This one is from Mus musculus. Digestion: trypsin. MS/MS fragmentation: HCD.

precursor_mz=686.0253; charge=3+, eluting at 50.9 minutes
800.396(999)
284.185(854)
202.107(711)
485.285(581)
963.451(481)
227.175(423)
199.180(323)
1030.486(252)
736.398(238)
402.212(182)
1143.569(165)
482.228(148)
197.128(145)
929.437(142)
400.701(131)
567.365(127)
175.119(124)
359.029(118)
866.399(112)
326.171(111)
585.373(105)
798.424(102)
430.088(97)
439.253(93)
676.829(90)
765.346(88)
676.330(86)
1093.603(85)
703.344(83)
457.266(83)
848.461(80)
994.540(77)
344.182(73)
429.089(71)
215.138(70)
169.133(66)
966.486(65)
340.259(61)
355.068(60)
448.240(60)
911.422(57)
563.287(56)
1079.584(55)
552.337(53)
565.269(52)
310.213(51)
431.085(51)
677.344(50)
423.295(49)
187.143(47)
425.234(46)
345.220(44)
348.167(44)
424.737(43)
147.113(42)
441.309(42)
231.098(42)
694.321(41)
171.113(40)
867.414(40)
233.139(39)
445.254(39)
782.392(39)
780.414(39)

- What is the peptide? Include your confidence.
  FGKHGGTIPVVPTAEFQDR (confidence 99%)

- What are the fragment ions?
  y1 = 175.119, y4 = 565.269, y5 = 694.321, y6 = 765.346, y7 = 866.399, y8 = 963.451, y8²⁺ = 482.228, b8 = 798.424, b9²⁺ = 448.240, b10 = 994.540, b11 = 1093.603, y10-H2O = 1143.569, b8-H2O = 780.414

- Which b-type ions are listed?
  b8, b9, b10 and b11.